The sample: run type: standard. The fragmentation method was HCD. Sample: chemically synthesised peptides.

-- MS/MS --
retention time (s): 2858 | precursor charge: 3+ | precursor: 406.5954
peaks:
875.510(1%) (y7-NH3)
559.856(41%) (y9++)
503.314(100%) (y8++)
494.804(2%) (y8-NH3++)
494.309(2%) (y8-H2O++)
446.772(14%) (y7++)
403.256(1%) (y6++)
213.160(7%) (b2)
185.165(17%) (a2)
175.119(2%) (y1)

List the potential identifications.
VLISLRTFLR
Estimated probability: 99%

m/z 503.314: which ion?
For m/z 503.314, the assignment is y8++: the last 8 residues (ISLRTFLR), charge 2+.

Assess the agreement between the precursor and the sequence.
m/z (calc) = 406.5958; error = -1.0 ppm.